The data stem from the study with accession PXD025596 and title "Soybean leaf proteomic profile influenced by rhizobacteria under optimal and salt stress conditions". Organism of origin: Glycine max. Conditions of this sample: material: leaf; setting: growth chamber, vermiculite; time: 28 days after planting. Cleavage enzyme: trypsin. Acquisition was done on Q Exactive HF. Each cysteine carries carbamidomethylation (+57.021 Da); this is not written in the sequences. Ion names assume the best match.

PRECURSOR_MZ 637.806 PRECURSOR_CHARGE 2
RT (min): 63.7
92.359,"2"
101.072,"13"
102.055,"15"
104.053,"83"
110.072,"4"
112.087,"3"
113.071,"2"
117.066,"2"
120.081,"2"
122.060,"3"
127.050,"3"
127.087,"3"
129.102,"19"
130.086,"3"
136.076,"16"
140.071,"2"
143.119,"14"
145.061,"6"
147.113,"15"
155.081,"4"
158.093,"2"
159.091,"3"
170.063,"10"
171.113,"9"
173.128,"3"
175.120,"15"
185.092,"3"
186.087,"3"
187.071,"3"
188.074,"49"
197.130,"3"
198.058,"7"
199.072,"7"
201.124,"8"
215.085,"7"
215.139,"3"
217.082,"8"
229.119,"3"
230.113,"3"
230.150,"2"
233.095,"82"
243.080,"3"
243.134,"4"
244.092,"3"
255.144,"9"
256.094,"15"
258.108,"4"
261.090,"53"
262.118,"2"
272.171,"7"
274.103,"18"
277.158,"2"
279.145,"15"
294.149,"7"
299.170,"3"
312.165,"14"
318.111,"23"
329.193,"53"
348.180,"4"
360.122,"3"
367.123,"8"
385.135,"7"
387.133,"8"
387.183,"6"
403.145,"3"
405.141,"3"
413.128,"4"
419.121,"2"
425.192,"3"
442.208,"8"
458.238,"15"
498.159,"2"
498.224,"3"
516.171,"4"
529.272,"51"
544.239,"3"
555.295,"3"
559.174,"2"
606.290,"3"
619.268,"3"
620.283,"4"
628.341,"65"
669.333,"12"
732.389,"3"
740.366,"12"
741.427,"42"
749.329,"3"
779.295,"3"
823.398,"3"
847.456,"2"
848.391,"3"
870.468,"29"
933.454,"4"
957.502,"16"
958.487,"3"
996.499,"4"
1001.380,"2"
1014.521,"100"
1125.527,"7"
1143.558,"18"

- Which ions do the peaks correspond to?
  102.055 [imm(E)]; 104.053 [imm(M)]; 112.087 [imm(R-17)]; 117.066 [int(GS-28)]; 127.050 [int(GS-18)]; 127.087 [int(GP-28)]; 143.119 [int(VA-28)]; 145.061 [int(GS)]; 155.081 [int(GP)]; 158.093 [y1-17]; 171.113 [int(VA)]; 175.120 [y1]; 187.071 [int(EG)]; 199.072 [int(SE-18)]; 215.139 [int(EI-28)]; 217.082 [int(SE)]; 233.095 [a2]; 243.080 [b2-18]; 243.134 [int(EI)]; 255.144 [y2-17]; 256.094 [int(EGS-18)]; 258.108 [int(AEG)]; 261.090 [b2]; 272.171 [y2]; 274.103 [int(EGS)]; 312.165 [y3-17]; 318.111 [b3]; 329.193 [y3]; 387.133 [b4-18]; 403.145 [int(EGSE)]; 405.141 [b4]; 458.238 [y4]; 516.171 [b5-18]; 529.272 [y5]; 628.341 [y6]; 741.427 [y7]; 870.468 [y8]; 957.502 [y9]; 996.499 [y10-18]; 1014.521 [y10]; 1143.558 [y11]

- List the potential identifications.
  MEGSEIVAEGPR
Reliability: very strong

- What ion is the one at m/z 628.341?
  m/z 628.341, ion y6, the last 6 residues (VAEGPR), charge 1+.

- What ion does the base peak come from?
  The signal at m/z 1014.521 is annotated y10: the last 10 residues (GSEIVAEGPR), charge 1+.

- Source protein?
  PGR5-like protein 1A, chloroplastic (LOC100785186, I1JA15), residues 163 to 174 (not unique: other genes encoding it, 1).